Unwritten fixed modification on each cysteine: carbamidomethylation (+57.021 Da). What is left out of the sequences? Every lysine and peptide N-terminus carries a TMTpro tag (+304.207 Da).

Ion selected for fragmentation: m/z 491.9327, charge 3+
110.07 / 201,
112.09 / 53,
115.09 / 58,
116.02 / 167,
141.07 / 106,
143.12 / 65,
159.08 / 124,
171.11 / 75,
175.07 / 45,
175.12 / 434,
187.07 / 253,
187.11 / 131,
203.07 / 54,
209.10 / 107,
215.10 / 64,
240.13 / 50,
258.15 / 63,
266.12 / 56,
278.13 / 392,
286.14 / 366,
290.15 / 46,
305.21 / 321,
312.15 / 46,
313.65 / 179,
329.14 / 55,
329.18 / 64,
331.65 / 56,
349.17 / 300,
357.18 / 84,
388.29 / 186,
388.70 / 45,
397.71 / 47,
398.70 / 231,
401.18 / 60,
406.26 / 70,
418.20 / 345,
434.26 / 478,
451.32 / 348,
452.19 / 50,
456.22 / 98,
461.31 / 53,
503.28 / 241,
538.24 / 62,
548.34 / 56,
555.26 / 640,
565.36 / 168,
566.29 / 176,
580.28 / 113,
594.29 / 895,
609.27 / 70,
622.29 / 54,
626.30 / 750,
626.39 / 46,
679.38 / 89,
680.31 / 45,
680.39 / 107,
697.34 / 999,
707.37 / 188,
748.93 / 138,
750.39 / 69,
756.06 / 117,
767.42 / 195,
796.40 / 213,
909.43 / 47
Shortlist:
  ECISDNK: 99%
Formula: C49[13C]14H106N12[15N]4O21S | Precursor error: -1.9 ppm | Bond coverage: 6 of 6 | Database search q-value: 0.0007 | Protein match: Microtubule-actin cross-linking factor 1, isoforms 6/7 (MACF1, O94854) | Protein positions: 2056-2062
Identified fragments: y1+ (451.32); y2+ (565.36); y3+ (680.39); y4+ (767.42); b1+ (434.26); b2+ (594.29); b3+ (707.37); b5+ (909.43); y2-NH3+ (548.34); y4-NH3+ (750.39); a1+ (406.26); a2+ (566.29); a3+ (679.38); intact tag (305.21)

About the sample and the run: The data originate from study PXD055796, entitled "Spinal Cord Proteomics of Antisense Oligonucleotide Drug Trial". The sample material stems from Homo sapiens. Sample conditions: run type: fraction series; material: spinal cord tissue; extract: high-pH reversed-phase peptide fraction; fraction: 57. Peptides were produced with trypsin as the protease. Spectra were acquired by HCD fragmentation; the instrument was Orbitrap Astral.